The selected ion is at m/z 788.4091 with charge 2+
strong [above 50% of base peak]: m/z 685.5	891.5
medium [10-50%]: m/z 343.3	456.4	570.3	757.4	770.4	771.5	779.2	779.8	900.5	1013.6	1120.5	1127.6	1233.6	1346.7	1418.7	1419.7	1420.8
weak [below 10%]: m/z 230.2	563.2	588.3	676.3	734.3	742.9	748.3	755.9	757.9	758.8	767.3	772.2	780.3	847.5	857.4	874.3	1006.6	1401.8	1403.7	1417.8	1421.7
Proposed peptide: [TMT6plex]-LLNDSQLNNC[Carbamidomethyl]R, confident
Elemental formula: C61[13C]4H111N20[15N]O22S
Theoretical neutral mass: 1574.8038 Da
Precursor mass error: -0.1 ppm
Bonds covered: 8 of 10
Organism: Mus musculus
Neutral mass: 1574.804 Da
Stretches of unproven order: S5-Q6, N9-C10
Ion assignments: 343.3 b_1+ | 456.4 b_2+ | 563.2 y_4+ | 570.3 b_3+ | 676.3 y_5+ | 685.5 b_4+ | 779.8 parent-H2O++ | 874.3 y_7-NH3+ | 891.5 y_7+ | 900.5 b_6+ | 1006.6 y_8+ | 1013.6 b_7+ | 1120.5 y_9+ | 1127.6 b_8+ | 1233.6 y_10+ | 1401.8 b_10+

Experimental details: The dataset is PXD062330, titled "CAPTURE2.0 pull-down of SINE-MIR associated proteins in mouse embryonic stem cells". Source species: Mus musculus. Sample conditions: strain: embryonic stem cells; material: cells; extract: CAPTURE2.0 biotin pull-down (biotinylated dCas9 with MIR-targeting sgRNAs). Proteins were digested with trypsin. Instrument = Orbitrap Eclipse; fragmentation = CID. Low-resolution MS/MS; allow 0.5 m/z on fragment masses.